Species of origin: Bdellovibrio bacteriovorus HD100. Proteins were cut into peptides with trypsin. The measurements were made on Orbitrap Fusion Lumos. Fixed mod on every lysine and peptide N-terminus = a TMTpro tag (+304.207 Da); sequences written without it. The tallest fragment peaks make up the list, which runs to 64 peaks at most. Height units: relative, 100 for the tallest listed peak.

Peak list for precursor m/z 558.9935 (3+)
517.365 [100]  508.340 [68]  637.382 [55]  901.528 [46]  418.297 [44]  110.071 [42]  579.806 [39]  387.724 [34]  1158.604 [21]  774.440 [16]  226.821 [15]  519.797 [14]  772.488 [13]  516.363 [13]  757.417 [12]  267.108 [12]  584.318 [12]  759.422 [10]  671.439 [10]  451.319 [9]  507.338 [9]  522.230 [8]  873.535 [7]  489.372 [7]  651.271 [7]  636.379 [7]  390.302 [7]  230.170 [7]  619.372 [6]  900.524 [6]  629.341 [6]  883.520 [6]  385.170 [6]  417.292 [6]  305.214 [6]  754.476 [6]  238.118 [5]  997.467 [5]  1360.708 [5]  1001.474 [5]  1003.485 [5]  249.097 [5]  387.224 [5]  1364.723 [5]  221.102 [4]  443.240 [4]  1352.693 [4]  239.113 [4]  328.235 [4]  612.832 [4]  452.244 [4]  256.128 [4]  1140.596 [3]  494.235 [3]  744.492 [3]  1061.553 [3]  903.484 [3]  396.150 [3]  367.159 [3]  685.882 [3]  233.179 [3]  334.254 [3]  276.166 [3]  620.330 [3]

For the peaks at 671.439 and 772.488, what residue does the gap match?
The gap equals 101.049 and corresponds to threonine (T), which has a residue mass of 101.048.

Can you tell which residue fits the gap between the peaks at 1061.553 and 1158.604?
The residue mass of proline (P) is 97.053, which matches the gap of 97.051.

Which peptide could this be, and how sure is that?
LVPGTEHEGK (prob. 0.99)

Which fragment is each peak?
imm H at 110.071, internal PGT-H2O at 238.118, internal EH-CO at 239.113, internal EH-H2O at 249.097, internal PGT at 256.128, internal EH at 267.108, cleaved tag at 305.214, internal PGTE at 385.170, y4++ at 387.724, a1 at 390.302, internal EHE at 396.150, b1 at 418.297, y5-H2O++ at 443.240, y1 at 451.319, y5++ at 452.244, a2 at 489.372, y2 at 508.340, b2 at 517.365, b7++ at 519.797, internal PGTEH at 522.230, y8++ at 579.806, b8++ at 584.318, b9++ at 612.832, y3-H2O at 619.372, y9-H2O++ at 620.330, y9++ at 629.341, y3 at 637.382, internal PGTEHE at 651.271, b4 at 671.439, a5 at 744.492, b5-H2O at 754.476, y4-NH3 at 757.417, b5 at 772.488, y4 at 774.440, a6 at 873.535, b6-H2O at 883.520, b6 at 901.528, y5 at 903.484, y7 at 1061.553, y8-H2O at 1140.596, y8 at 1158.604